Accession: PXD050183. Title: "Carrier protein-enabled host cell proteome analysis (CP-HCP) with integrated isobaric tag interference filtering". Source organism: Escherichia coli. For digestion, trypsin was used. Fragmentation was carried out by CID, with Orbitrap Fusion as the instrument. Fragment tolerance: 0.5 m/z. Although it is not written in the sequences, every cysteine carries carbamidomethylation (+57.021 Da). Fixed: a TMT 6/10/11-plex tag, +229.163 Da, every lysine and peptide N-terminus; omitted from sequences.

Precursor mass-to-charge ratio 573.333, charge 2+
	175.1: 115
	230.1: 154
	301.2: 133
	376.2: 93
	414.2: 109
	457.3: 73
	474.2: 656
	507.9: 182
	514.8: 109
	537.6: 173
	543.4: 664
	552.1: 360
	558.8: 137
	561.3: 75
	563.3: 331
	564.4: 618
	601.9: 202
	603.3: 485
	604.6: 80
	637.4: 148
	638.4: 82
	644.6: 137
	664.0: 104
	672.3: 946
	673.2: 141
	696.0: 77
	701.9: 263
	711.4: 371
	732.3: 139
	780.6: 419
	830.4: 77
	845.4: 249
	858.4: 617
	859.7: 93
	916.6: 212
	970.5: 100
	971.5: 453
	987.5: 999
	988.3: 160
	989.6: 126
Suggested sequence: AIEEWLR, almost certain
Modified residues: only the fixed ones
Calculated mass: 1144.6443 Da
Bonds covered: 6 of 6
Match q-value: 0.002
Protein: Glutaredoxin 2 (grxB, P0AC61)
Location: 85-91
Species: Escherichia coli
Peptide ends: one end was not made by the enzyme
Residues the ladder does not order: none
Explained peaks:
  175.1 y1
  301.2 b1
  414.2 b2
  457.3 y3-NH3
  474.2 y3
  543.4 b3
  564.4 parent-H2O++
  603.3 y4
  672.3 b4
  673.2 b4 13C
  732.3 y5
  830.4 a5
  845.4 y6
  858.4 b5
  971.5 b6